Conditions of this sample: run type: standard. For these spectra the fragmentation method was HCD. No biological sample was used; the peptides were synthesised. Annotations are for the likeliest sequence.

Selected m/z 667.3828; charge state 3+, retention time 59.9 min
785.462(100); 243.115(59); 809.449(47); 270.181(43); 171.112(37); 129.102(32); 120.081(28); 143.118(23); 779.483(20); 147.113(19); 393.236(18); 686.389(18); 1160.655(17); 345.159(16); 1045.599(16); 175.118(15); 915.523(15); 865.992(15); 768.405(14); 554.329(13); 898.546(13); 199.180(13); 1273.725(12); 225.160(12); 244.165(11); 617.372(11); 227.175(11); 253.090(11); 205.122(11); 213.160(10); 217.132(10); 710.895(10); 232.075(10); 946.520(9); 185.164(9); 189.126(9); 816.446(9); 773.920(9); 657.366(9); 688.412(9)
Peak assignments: 785.46 [y8]; 809.45 [y15^2]; 270.18 [b3]; 171.11 [b2]; 129.10 [y1-H2O]; 120.08 [imm F]; 143.12 [a2]; 147.11 [y1]; 393.24 [y8^2]; 1160.66 [y11]; 345.16 [internal LAC[Carbamidomethyl]]; 1045.60 [y10]; 915.52 [y17^2]; 865.99 [y16^2]; 898.55 [y9]; 199.18 [internal LL-CO]; 1273.73 [y12]; 617.37 [y6]; 227.18 [internal LL]; 213.16 [internal VL]; 232.08 [internal AC[Carbamidomethyl]]; 185.16 [internal VL-CO]; 773.92 [y14^2]; 688.41 [y7]
ID: AVVLAC[Carbamidomethyl]LLDFLPAGVSRAK [99%]
Modified residues: carbamidomethylation on C6; Molecular formula: C91H154N24O24S; Theoretical neutral mass: 1999.1289 Da; Share of listed intensity explained: 69%; Bonds covered: 12 of 18; Measured neutral mass: 1999.127 Da